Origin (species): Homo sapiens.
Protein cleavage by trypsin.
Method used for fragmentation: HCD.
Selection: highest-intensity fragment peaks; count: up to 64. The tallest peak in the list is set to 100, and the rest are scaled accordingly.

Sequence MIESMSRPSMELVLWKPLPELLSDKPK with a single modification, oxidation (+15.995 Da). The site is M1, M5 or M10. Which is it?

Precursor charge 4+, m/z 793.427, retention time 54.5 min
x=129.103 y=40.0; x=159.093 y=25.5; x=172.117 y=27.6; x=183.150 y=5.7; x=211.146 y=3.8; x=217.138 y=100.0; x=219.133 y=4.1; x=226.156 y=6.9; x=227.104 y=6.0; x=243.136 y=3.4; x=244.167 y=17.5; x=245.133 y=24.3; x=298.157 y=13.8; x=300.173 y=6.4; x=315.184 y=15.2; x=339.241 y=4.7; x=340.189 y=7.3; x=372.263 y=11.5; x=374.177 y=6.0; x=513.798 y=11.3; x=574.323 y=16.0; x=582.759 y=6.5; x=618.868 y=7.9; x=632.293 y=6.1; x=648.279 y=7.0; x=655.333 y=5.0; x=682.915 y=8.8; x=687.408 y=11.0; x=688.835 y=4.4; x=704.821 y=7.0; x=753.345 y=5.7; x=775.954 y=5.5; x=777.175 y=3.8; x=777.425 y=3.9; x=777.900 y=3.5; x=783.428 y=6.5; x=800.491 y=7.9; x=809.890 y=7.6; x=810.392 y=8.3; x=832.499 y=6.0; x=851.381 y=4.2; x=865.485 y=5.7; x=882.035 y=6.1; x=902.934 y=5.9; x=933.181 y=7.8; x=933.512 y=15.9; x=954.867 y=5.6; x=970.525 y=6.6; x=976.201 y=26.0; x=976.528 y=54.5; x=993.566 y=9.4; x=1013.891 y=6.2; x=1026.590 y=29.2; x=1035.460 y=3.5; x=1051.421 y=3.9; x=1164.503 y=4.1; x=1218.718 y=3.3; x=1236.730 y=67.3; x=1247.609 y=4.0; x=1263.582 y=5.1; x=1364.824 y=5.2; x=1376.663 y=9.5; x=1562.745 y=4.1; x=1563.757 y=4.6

The position is M5, as in MIESM[Oxidation]SRPSMELVLWKPLPELLSDKPK. With the modification on M5 there is a fit to b2 at 245.133, y24^3+ at 933.181 and y25^3+ at 976.201; with it on M1 there is not. Compatible with b7 at 851.381 and b9 at 1035.460: M5. Not compatible: M10.

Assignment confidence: good
Peaks accounted for: 244.17 y2 +PK, 372.26 y3 +K, 574.32 y5 +SD, 687.41 y6 +L, 800.49 y7 +L, 1026.59 y9 +PE, 513.80 y9^2+, 1236.73 y11 +PL, 618.87 y11^2+, 1364.82 y12 +K, 682.92 y12^2+, 775.95 y13^2+ +W, 832.50 y14^2+ +L, 882.04 y15^2+ +V, 933.18 y24^3+, 976.20 y25^3+ +E, 1013.89 y26^3+ +I, 245.13 b2 +MI, 374.18 b3 +E, 851.38 b7, 1035.46 b9 +PS, 648.28 b11^2+ +ME, 704.82 b12^2+ +L, 129.10 y1-H2O, 226.16 y2-H2O, 1218.72 y11-H2O, 217.14 a2, 777.43 p-CH4SO^4+, 183.15 internal PL-CO, 211.15 internal PL, 227.10 internal PE, 243.14 internal IE, 300.17 internal LW, 315.18 internal WK, 339.24 internal KPL, 340.19 internal LPE, 655.33 internal PELLSD, 159.09 immonium W, 933.51 y24^3+ isotope, 976.53 y25^3+ isotope